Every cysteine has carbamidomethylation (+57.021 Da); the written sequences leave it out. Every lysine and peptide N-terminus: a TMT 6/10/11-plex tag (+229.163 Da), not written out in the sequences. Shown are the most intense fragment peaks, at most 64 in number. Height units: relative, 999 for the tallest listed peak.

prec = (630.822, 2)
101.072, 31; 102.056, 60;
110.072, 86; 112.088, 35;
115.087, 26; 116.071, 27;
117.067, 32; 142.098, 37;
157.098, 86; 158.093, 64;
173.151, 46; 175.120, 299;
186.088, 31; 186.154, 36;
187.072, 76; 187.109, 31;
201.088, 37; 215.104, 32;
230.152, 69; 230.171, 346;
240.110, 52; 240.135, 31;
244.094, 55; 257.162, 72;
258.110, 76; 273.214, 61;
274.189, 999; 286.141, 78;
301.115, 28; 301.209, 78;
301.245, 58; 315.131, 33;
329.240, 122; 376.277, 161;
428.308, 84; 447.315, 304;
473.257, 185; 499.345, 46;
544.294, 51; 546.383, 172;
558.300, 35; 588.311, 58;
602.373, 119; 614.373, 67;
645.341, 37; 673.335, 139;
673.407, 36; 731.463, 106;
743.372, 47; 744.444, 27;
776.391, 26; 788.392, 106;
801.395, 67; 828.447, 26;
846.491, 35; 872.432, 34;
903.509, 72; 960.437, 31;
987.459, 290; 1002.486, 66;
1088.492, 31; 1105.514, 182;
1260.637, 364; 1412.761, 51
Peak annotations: 175.120 is y1 | 274.189 is y2 | 588.311 is y6 | 788.392 is y8 | 960.437 is y10 | 301.209 is b1 | 473.257 is b3 | 544.294 is b4 | 673.335 is b5 | 801.395 is b7 | 872.432 is b8 | 987.459 is b9 | 158.093 is y1-NH3 | 257.162 is y2-NH3 | 273.214 is a1 | 645.341 is a5 | 1260.637 is parent | 187.072 is DA internal | 187.109 is DV-CO internal | 201.088 is AE internal | 215.104 is DV internal | 244.094 is GDA internal | 258.110 is EAG internal | 286.141 is ADV internal | 315.131 is AGAD internal | 102.056 is E immonium | 112.088 is R-NH3 immonium | 230.171 is cleaved tag
Best hit: AGDAEAGADVR
P(correct): 0.99
Modified residues: only the fixed ones; Calculated mass: 1259.6309 Da; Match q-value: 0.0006; From protein: DUF484 family protein (H16_A0118, Q0KFF1); Location: 176-186; Taxon: Cupriavidus necator; Order not shown by the fragments: G2-D3, A6-G7

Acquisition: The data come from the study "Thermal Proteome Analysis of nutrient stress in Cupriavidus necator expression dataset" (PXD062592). Species: Cupriavidus necator H16. The sample: strain: H16; material: cells. Cleaved with trypsin. Instrument used: Q Exactive. Fragment peaks have been charge-reduced to 1+ wherever their charge could be determined.